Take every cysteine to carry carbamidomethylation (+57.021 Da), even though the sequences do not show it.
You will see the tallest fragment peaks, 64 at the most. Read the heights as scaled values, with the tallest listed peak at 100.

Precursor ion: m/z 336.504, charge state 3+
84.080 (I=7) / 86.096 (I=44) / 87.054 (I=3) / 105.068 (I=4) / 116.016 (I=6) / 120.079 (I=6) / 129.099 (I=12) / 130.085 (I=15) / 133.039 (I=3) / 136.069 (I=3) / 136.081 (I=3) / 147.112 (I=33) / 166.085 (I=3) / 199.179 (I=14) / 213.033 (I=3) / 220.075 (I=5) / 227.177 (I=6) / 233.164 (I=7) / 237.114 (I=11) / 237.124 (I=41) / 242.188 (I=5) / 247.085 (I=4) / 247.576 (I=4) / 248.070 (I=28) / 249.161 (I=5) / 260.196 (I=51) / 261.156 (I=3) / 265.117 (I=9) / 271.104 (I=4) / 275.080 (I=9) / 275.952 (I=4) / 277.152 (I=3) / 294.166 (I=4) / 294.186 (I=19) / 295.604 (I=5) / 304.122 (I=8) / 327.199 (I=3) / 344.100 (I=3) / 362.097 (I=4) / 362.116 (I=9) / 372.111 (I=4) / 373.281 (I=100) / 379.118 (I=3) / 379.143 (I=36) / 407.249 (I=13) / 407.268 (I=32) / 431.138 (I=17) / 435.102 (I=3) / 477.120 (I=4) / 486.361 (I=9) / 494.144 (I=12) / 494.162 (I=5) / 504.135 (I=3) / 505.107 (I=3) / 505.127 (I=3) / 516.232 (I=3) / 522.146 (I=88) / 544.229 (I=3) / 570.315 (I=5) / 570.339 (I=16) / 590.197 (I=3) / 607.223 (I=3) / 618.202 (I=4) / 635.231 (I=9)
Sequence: SCNCLLLK (very strong)
Molecular formula: C41H74N12O13S2 | Monoisotopic mass: 1006.4940 Da | Explained intensity: 57% | Observed mass: 1006.490 Da | Residues the ladder does not order: S1-C2
Peak identities:
mz,ion
84.080,immonium K-NH3
86.096,immonium L/I
87.054,immonium N
130.085,y1-NH3
147.112,y1
199.179,LL-CO internal
220.075,a2
227.177,LL internal
242.188,y2-H2O
247.085,CN-CO internal
248.070,b2
260.196,y2
275.080,CN internal
344.100,b3-H2O
362.116,b3
373.281,y3
486.361,y4
504.135,b4-H2O
505.107,b4-NH3
522.146,b4
618.202,b5-NH3
635.231,b5

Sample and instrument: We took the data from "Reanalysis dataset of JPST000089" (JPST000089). The biological material was derived from Homo sapiens. Sample conditions: strain: TIG-120; material: dermal fibroblast cells. Digestion: trypsin. Source instrument: TripleTOF 5600.